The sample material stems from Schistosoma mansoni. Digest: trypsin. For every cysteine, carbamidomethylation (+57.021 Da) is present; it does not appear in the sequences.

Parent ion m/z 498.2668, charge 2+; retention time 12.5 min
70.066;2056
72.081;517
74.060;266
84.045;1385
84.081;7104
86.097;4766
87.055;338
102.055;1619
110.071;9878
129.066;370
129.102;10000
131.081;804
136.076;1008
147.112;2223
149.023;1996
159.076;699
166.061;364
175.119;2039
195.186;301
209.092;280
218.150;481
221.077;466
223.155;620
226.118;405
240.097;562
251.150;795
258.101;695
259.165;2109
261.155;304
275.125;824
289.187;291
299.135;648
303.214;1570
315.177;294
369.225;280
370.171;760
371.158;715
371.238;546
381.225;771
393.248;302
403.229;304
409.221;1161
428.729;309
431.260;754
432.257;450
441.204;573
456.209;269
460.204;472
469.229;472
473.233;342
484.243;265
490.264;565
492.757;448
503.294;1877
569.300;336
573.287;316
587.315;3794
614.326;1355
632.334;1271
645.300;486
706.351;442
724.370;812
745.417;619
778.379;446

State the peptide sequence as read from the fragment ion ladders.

Neutral mass 994.519 Da (precursor m/z 498.2668, 2+).

y ladder, read from the C-terminal end, beginning with water plus a proton (19.018):
y1 147.112: +128.094 = K
y2 218.150: +71.038 = A
y3 289.187: +71.037 = A
y4 403.229: +114.042 = N
y5 490.264: +87.035 = S
y6 587.315: +97.051 = P
y7 724.370: +137.055 = H
Mass difference, last y ion to MH+: 271.16 = a stretch that the mass alone does not identify

The b series is read from the N-terminus and starts from a proton (1.007):
b2 159.076: +158.069 = maybe A + S, or G + T; order not shown
b4 409.221: +250.145 = maybe H + L/I; order not shown
b 778.379: +369.158 = a stretch that the mass alone does not identify
The whole peptide (MH+ - H2O) lies 199.14 above the last b ion, matching maybe A + K; order not shown

Given the precursor mass, the b ion at 159.076 and the y ion at 724.370 break bonds that are 113.09 apart: L/I

These singly charged ions give only part of the sequence: [gap 158.069]LHPSNAAK. L is written for L/I.

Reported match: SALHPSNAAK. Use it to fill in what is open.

SA accounts for the 158.069 gap (calc. 158.069).
Whole peptide: calculated 994.520 Da, measured 994.519.

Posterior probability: 99%
Ion assignments:
| m/z | ion |
|---|---|
| 147.112 | y1 |
| 218.150 | y2 |
| 289.187 | y3 |
| 403.229 | y4 |
| 490.264 | y5 |
| 587.315 | y6 |
| 724.370 | y7 |
| 159.076 | b2 |
| 409.221 | b4 |
| 778.379 | b8 |
| 129.102 | y1-H2O |
| 473.233 | y5-NH3 |
| 569.300 | y6-H2O |
| 706.351 | y7-H2O |
| 131.081 | a2 |
| 381.225 | a4 |
| 299.135 | int. PSN |
| 370.171 | int. PSNA |
| 70.066 | immonium P |
| 84.081 | immonium K-NH3 |
| 86.097 | immonium L/I |
| 87.055 | immonium N |
| 110.071 | immonium H |